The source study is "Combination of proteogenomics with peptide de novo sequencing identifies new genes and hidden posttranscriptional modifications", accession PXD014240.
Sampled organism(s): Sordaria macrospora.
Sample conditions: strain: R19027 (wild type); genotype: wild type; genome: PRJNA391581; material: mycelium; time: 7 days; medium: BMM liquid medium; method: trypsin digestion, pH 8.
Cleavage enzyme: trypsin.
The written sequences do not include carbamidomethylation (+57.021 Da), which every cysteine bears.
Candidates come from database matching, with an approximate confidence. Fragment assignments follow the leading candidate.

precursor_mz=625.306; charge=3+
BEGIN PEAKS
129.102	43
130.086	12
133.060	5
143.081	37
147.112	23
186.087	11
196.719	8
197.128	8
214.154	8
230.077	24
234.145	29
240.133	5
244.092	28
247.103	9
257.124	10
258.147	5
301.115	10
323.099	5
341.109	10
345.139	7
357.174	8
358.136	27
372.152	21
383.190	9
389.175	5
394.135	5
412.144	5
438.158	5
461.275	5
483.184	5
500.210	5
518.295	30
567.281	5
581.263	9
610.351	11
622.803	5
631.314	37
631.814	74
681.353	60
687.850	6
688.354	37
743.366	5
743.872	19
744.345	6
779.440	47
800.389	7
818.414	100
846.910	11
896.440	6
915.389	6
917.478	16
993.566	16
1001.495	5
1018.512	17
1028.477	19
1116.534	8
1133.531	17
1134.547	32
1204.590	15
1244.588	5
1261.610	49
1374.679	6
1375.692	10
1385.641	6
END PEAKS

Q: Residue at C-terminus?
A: Lysine, K.

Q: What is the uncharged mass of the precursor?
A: The calculation (m/z − 1.00728) × 3 returns 1872.896 Da.

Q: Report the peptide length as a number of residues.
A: 18 residues.

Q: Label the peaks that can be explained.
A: 147.112 (y1); 234.145 (y2); 461.275 (y4); 518.295 (y5); 681.353 (y6); 818.414 (y7); 917.478 (y8); 1018.512 (y9); 567.281 (y10^2); 1204.590 (y11); 1261.610 (y12); 631.314 (y12^2); 1374.679 (y13); 687.850 (y13^2); 143.081 (b2); 257.124 (b3); 372.152 (b4); 500.210 (b5); 129.102 (y1-H2O); 130.086 (y1-NH3); 800.389 (y7-H2O); 1001.495 (y9-NH3); 1116.534 (y10-NH3); 1244.588 (y12-NH3); 622.803 (y12-NH3^2); 743.366 (y14-NH3^2); 483.184 (b5-NH3); 186.087 (internal AN); 230.077 (internal ND); 244.092 (internal DQ); 301.115 (internal AND); 345.139 (internal GADT); 357.174 (internal DQL); 358.136 (internal NDQ)

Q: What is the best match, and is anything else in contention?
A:
- AANDQLGADTVHYGNLSK [99%]

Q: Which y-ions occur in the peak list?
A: y1, y2, y4, y5, y6, y7, y8, y9, y10, y11, y12 and y13.

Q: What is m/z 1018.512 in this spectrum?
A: m/z 1018.512 is identified as y9, representing the last 9 residues (TVHYGNLSK), charge 1+.